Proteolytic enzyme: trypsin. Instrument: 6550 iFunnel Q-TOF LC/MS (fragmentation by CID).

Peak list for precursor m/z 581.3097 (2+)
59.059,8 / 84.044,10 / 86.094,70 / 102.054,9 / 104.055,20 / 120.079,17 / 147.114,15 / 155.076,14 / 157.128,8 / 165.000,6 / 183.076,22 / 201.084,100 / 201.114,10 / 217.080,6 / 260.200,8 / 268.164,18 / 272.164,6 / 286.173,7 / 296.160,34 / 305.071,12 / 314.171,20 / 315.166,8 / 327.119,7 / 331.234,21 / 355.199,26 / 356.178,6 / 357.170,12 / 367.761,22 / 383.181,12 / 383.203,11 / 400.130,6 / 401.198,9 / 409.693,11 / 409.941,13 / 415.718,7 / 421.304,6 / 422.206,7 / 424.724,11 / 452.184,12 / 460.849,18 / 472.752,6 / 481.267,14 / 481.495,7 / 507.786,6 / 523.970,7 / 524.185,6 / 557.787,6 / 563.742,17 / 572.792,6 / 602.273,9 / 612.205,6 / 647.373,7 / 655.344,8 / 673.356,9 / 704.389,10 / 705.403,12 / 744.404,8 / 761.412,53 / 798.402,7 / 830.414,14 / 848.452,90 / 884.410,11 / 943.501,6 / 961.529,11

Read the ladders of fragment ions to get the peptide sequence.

The neutral mass is 1160.605 Da for the 2+ precursor at m/z 581.3097.

y ions in order from the C-terminus, measured from water plus a proton (19.018):
y1 147.114: +128.096 = K
y2 260.200: +113.086 = L/I
y3 331.234: +71.034 = A
y? 647.373: +316.139 = tentatively C(+57.02) + R, order unknown
y? 704.389: +57.016 = G
y? 761.412: +57.023 = G
y? 848.452: +87.040 = S
y? 961.529: +113.077 = L/I
Gap from the last y ion to MH+: 200.08 = tentatively A + E, order unknown

Reading from the N-terminal end, the b series starts at a proton (1.007):
b2 201.084: +200.077 = tentatively A + E, order unknown
b3 314.171: +113.087 = L/I
b4 401.198: +87.027 = S
b? 602.273: +201.075 = tentatively N + S, order unknown

b 602.273 plus y 647.373 differs from the neutral mass plus two protons by 87.03 = S
b 602.273 plus y 331.234 differs from the neutral mass plus two protons by 229.11 = tentatively Q + T, order unknown

That gives {200.077}LSGGS{229.11}ALK; these steps do not settle the rest. Read L as L or I.

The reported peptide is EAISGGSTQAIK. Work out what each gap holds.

200.077 = EA (calculated 200.080)
229.11 = TQ (calculated 229.106)
Its calculated mass is 1160.604 Da, and the precursor gives 1160.605.

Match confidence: confident
Ions assigned: y1 (147.114); y2 (260.200); y3 (331.234); y6 (647.373); y7 (704.389); y8 (761.412); y9 (848.452); y9 2+ (424.724); y10 (961.529); y10 2+ (481.267); b2 (201.084); b3 (314.171); b4 (401.198); b7 (602.273); y9-H2O 2+ (415.718); y10-NH3 2+ (472.752); y11-H2O 2+ (507.786); b2-H2O (183.076); b3-H2O (296.160); b10-H2O (884.410); a1 (102.054); a3 (286.173); p-NH3 2+ (572.792); internal ISGG (315.166); imm E-H2O (84.044); imm L/I (86.094)